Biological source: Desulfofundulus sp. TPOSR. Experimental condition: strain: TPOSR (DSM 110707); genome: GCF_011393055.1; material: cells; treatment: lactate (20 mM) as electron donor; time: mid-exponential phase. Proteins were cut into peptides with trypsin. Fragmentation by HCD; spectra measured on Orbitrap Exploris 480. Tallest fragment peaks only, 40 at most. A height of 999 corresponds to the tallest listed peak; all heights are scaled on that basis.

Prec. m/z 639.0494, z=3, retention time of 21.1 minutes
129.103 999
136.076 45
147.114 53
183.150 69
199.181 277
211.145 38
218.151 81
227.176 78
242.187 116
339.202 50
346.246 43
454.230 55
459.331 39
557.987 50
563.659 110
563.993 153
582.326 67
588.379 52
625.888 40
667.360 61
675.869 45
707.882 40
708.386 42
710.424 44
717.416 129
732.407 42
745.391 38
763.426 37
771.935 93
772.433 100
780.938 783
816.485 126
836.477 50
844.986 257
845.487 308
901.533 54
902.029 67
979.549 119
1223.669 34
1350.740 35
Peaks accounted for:
129.103  y1-H2O
136.076  imm Y
147.114  y1
183.150  PI-CO internal
199.181  a2
211.145  PI internal
218.151  y2
227.176  b2
242.187  LK internal
339.202  PIQ internal
346.246  y3
454.230  PIQD internal
459.331  y4
563.659  y14+++
563.993  y14+++ isotope
582.326  PIQDK internal
588.379  y5
667.360  y11-NH3++
675.869  y11++
717.416  y6
732.407  y12++
745.391  PIQDKY internal
771.935  y13-H2O++
772.433  y13-H2O++ isotope
780.938  y13++
816.485  y7
836.477  y14-NH3++
844.986  y14++
845.487  y14++ isotope
901.533  y15++
902.029  y15++ isotope
979.549  y8
1350.740  y11
Shortlist:
1. ILKPIQDKYVEELKAK (near certain, 99%)
Modified residues: none; Formula: C89H151N21O25; Bond coverage: 13 of 15; From protein: TRAP-type C4-dicarboxylate transport system, substrate-binding protein (SAMN02745219_00230, A0A1M6APT6); Protein positions: 316-331